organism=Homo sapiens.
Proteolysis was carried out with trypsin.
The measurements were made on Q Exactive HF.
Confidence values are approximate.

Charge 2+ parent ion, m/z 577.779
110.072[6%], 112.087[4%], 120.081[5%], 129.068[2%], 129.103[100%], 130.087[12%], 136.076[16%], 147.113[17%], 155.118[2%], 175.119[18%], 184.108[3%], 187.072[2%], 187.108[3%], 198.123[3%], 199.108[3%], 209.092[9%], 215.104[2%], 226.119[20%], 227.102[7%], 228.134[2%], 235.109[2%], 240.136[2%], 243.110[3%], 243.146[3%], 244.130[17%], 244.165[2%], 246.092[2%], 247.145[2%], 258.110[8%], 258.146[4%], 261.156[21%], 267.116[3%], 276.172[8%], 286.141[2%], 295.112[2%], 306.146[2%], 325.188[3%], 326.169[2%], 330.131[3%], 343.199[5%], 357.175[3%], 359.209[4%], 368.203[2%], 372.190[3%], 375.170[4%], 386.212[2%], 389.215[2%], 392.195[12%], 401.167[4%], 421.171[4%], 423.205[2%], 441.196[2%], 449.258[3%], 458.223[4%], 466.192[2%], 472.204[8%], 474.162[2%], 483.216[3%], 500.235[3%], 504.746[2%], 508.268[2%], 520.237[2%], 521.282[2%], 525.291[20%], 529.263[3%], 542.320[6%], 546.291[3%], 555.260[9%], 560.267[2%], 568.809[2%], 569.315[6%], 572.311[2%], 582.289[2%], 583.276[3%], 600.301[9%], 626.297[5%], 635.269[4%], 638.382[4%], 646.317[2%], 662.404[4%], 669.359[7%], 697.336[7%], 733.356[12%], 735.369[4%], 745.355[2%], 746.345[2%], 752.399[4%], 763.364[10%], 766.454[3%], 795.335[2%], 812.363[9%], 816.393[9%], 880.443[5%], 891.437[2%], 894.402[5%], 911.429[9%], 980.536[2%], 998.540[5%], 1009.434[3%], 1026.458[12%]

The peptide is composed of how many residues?
10 residues long.

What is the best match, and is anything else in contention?
1. KDVDAAYMNK (99%)

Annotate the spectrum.
y1-18 129.103; y1-17 130.087; immonium Y 136.076; y1 147.113; b2-18 226.119; b2-17 227.102; y2-18 243.146; b2 244.130; int DAA 258.110; y2 261.156; int VDA 286.141; int AAY 306.146; b3-18 325.188; b3-17 326.169; int DVD 330.131; b3 343.199; int VDAA 357.175; y3-17 375.170; y3 392.195; int DVDA 401.167; int DAAY 421.171; b4-17 441.196; b4 458.223; b5 529.263; y4 555.260; b6-18 582.289; b6-17 583.276; b6 600.301; y5 626.297; y6 697.336; a7 735.369; b7-18 745.355; b7-17 746.345; b7 763.364; y7-17 795.335; y7 812.363; b8 894.402; y8 911.429; y9-17 1009.434; y9 1026.458